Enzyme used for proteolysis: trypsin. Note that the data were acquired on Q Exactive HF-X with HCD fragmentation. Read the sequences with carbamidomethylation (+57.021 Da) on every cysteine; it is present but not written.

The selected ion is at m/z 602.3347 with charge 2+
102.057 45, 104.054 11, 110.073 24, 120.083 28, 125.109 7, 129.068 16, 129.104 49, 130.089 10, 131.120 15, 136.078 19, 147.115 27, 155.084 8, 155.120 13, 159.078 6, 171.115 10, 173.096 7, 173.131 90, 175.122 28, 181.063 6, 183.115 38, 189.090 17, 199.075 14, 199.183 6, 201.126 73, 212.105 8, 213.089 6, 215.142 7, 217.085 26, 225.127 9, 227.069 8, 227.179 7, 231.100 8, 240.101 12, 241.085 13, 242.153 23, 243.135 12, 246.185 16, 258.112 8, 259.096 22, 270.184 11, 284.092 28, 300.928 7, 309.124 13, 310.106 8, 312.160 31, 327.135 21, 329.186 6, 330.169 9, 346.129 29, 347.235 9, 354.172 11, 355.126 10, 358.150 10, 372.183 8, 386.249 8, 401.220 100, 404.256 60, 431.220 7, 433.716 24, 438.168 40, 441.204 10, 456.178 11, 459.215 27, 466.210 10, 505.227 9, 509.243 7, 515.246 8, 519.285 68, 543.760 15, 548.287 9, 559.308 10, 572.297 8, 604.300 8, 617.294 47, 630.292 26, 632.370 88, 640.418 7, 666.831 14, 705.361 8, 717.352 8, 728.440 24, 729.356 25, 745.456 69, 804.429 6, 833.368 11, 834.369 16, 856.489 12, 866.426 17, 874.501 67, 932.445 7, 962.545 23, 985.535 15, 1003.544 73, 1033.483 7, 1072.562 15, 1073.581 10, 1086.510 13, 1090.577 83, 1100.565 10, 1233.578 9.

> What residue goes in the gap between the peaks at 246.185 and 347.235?
With a residue mass of 101.048, threonine (T) matches the gap of 101.050.

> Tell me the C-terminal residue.
That is lysine (K).

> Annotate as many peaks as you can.
y1 at 147.12, y2 at 246.19, y3 at 347.24, y4 at 404.26, y5 at 519.29, y6 at 632.37, y7 at 745.46, y8 at 874.50, y9 at 1003.54, y10 at 1090.58, b2 at 201.13, b3 at 330.17, b4 at 459.22, b5 at 572.30, y1-H2O at 129.10, y1-NH3 at 130.09, y4-H2O at 386.25, y8-H2O at 856.49, y9-H2O at 985.54, y10-H2O at 1072.56, b2-H2O at 183.12, b3-H2O at 312.16, b4-H2O at 441.20, a2 at 173.13, a4 at 431.22, int(GT) at 159.08, int(SE-CO) at 189.09, int(SE-H2O) at 199.08, int(LL-CO) at 199.18, int(EL-CO) at 215.14, int(SE) at 217.09, int(EL-H2O) at 225.13, int(LL) at 227.18, int(EE-CO) at 231.10, int(EE-H2O) at 241.09, int(EL) at 243.14, int(EE) at 259.10, int(SEE) at 346.13, int(EEL-H2O) at 354.17, int(EEL) at 372.18, immonium E at 102.06

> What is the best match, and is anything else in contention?
  LSEELLN(deam)GTVK, probability 0.99

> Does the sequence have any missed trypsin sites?
None present.